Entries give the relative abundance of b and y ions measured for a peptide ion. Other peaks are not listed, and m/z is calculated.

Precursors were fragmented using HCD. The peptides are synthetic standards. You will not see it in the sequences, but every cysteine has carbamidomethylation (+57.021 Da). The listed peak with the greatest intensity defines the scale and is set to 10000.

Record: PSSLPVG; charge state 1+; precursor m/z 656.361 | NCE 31
175.108 [300] <y2>
185.092 [900] <b2>
272.124 [5000] <b3>
272.160 [10000] <y3>
385.208 [2400] <b4>
482.261 [900] <b5>
581.329 [500] <b6>

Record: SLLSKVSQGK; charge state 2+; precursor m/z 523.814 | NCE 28
147.113 [900] <y1>
201.123 [7798] <b2>
204.134 [1200] <y2>
314.207 [1801] <b3>
323.698 [400] <y6^2>
332.193 [500] <y3>
367.214 [1200] <y7^2>
401.239 [800] <b4>
419.225 [2100] <y4>
423.756 [9800] <y8^2>
480.298 [1700] <y9^2>
518.293 [3401] <y5>
529.334 [300] <b5>
628.403 [800] <b6>
646.388 [2400] <y6>
733.420 [10000] <y7>
843.493 [400] <b8>
846.504 [7900] <y8>
900.515 [300] <b9>

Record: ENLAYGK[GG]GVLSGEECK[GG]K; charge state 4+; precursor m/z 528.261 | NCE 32
147.113 [3701] <y1>
244.093 [5000] <b2>
357.177 [3301] <b3>
389.251 [3000] <y2>
404.187 [1100] <y5^2>
432.698 [2600] <y6^2>
476.214 [3601] <y7^2>
532.756 [2900] <y8^2>
549.281 [5601] <y3>
582.290 [1000] <y9^2>
610.801 [800] <y10^2>
678.324 [6699] <y4>
760.380 [2000] <y12^2>
807.367 [3101] <y5>
841.912 [1300] <y13^2>
864.388 [7500] <y6>
877.431 [1200] <y14^2>
951.420 [10000] <y7>
1064.504 [1899] <y8>
1220.594 [1100] <y10>

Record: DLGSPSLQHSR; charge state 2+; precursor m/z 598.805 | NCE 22
175.119 [588] <y1>
229.118 [2942] <b2>
262.151 [1177] <y2>
286.140 [2354] <b3>
373.172 [4119] <b4>
399.210 [1177] <y3>
412.722 [5884] <y7^2>
456.238 [1765] <y8^2>
484.749 [5884] <y9^2>
527.268 [588] <y4>
541.291 [3530] <y10^2>
824.437 [10000] <y7>
968.491 [2354] <y9>

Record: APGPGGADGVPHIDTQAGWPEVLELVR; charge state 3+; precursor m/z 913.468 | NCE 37
169.097 [1400] <b2>
175.119 [1801] <y1>
226.119 [600] <b3>
274.187 [400] <y2>
323.171 [200] <b4>
380.193 [200] <b5>
387.271 [1200] <y3>
437.214 [700] <b6>
477.785 [600] <y8^2>
507.244 [1400] <b12^2>
508.251 [400] <b7>
516.314 [700] <y4>
563.786 [200] <b13^2>
621.299 [600] <b14^2>
623.278 [600] <b8>
629.398 [1200] <y5>
671.823 [300] <b15^2>
728.466 [2200] <y6>
735.852 [400] <b16^2>
779.368 [3000] <b10>
799.882 [200] <b18^2>
857.509 [1000] <y7>
876.421 [300] <b11>
954.562 [10000] <y8>
980.518 [600] <y17^2>
1013.480 [400] <b12>
1126.564 [200] <b13>
1140.641 [1200] <y9>
1197.663 [3401] <y10>
1268.700 [2400] <y11>
1396.758 [800] <y12>
1497.806 [1300] <y13>
1612.833 [1600] <y14>
1725.917 [600] <y15>
1960.029 [400] <y17>

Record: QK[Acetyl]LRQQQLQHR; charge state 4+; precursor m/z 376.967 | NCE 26
156.593 [1100] <y2^2>
175.119 [4399] <y1>
277.164 [1000] <y4^2>
299.171 [300] <b2>
312.178 [9399] <y2>
341.193 [300] <y5^2>
348.711 [1000] <b5^2>
365.204 [6001] <y8^3>
402.899 [4500] <y9^3>
412.255 [4299] <b3>
412.741 [2500] <b6^2>
440.236 [10000] <y3>
444.249 [400] <b10^3>
459.600 [300] <y10^3>
476.770 [300] <b7^2>
547.302 [1100] <y8^2>
553.320 [5400] <y4>
568.357 [500] <b4>
603.844 [900] <y9^2>
681.379 [1300] <y5>
696.415 [500] <b5>

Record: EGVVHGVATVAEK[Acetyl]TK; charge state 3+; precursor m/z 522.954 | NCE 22
147.113 [100] <y1>
248.160 [300] <y2>
274.158 [200] <y4^2>
309.676 [2200] <y5^2>
359.211 [1801] <y6^2>
375.201 [200] <b8^2>
409.735 [1000] <y7^2>
418.266 [900] <y3>
425.725 [700] <b9^2>
445.253 [300] <y8^2>
475.259 [500] <b10^2>
510.777 [500] <b11^2>
523.298 [3999] <y10^2>
547.309 [3501] <y4>
591.828 [100] <y11^2>
618.346 [10000] <y5>
641.362 [400] <y12^2>
660.351 [1300] <b13^2>
678.357 [300] <b7>
690.896 [300] <y13^2>
717.414 [2300] <y6>
719.407 [300] <y14^2>
749.394 [600] <b8>
818.462 [1000] <y7>
850.442 [1100] <b9>
889.499 [400] <y8>
949.510 [300] <b10>

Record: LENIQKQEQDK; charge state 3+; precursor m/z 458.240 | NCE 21
147.113 [100] <y1>
243.134 [2100] <b2>
357.177 [300] <b3>
388.201 [400] <y6^2>
390.198 [100] <y3>
452.230 [1300] <y7^2>
470.261 [200] <b4>
508.772 [800] <y8^2>
519.241 [300] <y4>
565.794 [10000] <y9^2>
630.315 [5298] <y10^2>
647.299 [300] <y5>
775.394 [100] <y6>
903.453 [100] <y7>

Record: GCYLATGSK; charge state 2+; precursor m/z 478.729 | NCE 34
147.113 [1100] <y1>
218.059 [7700] <b2>
234.145 [1300] <y2>
291.166 [3601] <y3>
381.123 [1200] <b3>
392.214 [5400] <y4>
450.218 [100] <y8^2>
463.251 [7202] <y5>
576.335 [6699] <y6>
739.398 [10000] <y7>

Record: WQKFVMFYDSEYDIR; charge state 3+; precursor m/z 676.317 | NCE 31
175.119 [1300] <y1>
288.203 [7598] <y2>
315.145 [1200] <b2>
403.230 [1500] <y3>
443.240 [200] <b3>
484.247 [100] <b7^2>
530.733 [100] <y8^2>
566.293 [4399] <y4>
590.309 [1100] <b4>
689.377 [900] <b5>
695.336 [2500] <y5>
782.368 [7598] <y6>
820.417 [1801] <b6>
856.903 [500] <y13^2>
897.395 [10000] <y7>
967.486 [1700] <b7>
1060.458 [4700] <y8>
1207.527 [1801] <y9>
1338.567 [200] <y10>

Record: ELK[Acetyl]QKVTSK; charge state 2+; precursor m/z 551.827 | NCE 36
147.113 [10000] <y1>
234.145 [9600] <y2>
243.134 [700] <b2>
335.193 [9600] <y3>
413.239 [4199] <b3>
430.764 [7202] <y7^2>
434.261 [4500] <y4>
487.306 [3101] <y8^2>
562.356 [6299] <y5>
690.414 [6201] <y6>
768.461 [1899] <b6>
860.520 [8198] <y7>
869.509 [600] <b7>
956.541 [600] <b8>

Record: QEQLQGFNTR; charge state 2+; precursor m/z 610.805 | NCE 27
175.119 [400] <y1>
258.108 [1600] <b2>
276.167 [600] <y2>
361.683 [300] <y6^2>
386.167 [1400] <b3>
390.210 [1700] <y3>
418.225 [400] <y7^2>
499.251 [700] <b4>
537.278 [1000] <y4>
594.299 [10000] <y5>
627.310 [300] <b5>
722.358 [6699] <y6>
835.442 [3301] <y7>
963.501 [3000] <y8>
1092.543 [400] <y9>